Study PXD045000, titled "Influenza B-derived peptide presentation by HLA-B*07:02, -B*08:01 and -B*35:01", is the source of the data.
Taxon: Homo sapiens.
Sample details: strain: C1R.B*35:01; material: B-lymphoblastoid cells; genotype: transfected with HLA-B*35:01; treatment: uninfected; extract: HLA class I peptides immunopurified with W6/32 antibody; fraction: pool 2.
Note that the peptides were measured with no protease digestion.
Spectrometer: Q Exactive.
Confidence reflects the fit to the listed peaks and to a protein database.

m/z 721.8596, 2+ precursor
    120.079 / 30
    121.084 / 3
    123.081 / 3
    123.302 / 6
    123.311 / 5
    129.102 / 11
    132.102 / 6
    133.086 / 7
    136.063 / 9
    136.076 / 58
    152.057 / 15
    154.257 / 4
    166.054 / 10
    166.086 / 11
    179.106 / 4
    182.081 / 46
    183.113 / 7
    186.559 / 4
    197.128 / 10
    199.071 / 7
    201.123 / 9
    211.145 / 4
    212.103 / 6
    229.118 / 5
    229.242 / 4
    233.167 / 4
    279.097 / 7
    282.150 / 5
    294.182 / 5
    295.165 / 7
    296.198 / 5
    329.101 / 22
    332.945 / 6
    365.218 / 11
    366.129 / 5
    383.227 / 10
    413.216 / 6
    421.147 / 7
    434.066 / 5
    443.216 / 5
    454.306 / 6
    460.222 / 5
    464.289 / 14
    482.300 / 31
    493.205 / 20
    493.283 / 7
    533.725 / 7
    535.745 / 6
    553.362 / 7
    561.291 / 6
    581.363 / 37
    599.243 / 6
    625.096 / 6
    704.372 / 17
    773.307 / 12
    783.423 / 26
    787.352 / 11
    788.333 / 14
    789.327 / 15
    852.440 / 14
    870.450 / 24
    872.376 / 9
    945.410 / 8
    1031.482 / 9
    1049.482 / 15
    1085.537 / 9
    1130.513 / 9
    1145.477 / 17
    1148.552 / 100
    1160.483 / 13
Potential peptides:
  VPVSVVSDSYDIY, 0.99
Modifications: none
Share of listed intensity explained: 48%
Species: Homo sapiens
Stretches of unproven order: V1-P2, S7-D8, Y10-D11
Annotated peaks: 136.076 immonium Y, 182.081 y1+, 197.128 b2+, 201.123 internal DI-CO, 229.118 internal DI, 279.097 internal YD, 295.165 y2+, 296.198 b3+, 365.218 b4-H2O+, 366.129 internal DSY, 383.227 b4+, 464.289 b5-H2O+, 482.300 b5+, 581.363 b6+, 783.423 b8+, 852.440 b9-H2O+, 870.450 b9+, 1148.552 b11+